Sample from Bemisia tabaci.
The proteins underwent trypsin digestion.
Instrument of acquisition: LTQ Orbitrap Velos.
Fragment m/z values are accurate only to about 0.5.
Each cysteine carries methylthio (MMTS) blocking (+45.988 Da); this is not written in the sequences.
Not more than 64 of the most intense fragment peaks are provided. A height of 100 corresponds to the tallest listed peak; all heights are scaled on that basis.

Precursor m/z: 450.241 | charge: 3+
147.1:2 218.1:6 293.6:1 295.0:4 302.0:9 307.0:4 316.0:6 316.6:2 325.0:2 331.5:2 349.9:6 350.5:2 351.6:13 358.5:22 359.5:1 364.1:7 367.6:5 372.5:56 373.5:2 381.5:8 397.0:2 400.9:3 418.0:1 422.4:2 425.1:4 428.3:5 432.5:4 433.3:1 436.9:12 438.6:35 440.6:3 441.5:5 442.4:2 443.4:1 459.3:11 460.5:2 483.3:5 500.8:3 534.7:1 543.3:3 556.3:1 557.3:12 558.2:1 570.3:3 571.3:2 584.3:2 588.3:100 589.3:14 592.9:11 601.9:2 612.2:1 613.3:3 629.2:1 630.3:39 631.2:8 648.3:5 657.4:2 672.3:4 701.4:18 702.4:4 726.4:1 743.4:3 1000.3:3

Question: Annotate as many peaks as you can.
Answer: 147.1 y1 +K, 218.1 y2 +A, 459.3 y4 +QL, 588.3 y5 +E, 701.4 y6 +L, 351.6 y6^2, 648.3 b5, 381.5 b6^2 +L, 483.3 b4-H2O, 630.3 b5-H2O, 743.4 b6-H2O, 436.9 b7-H2O^2, 557.3 b9-H2O^2, 592.9 b10-H2O^2, 372.5 b6-H2O^2 or b6-NH3^2, 460.5 y4 M+1, 589.3 y5 M+1, 702.4 y6 M+1

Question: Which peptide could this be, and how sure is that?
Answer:
1. EKENFLEQLAK | 99%

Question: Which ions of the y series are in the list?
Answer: y1, y2, y4, y5 and y6.

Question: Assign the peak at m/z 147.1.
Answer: m/z 147.1 is labelled y1, which refers to the last residue (K), charge 1+.

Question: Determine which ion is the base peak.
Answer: The signal at m/z 588.3 is annotated y5: the last 5 residues (EQLAK), charge 1+.

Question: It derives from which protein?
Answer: Large ribosomal subunit protein uL18 (BEMITA_LOCUS7033, A0A9P0G4Y8), residues 283 to 293.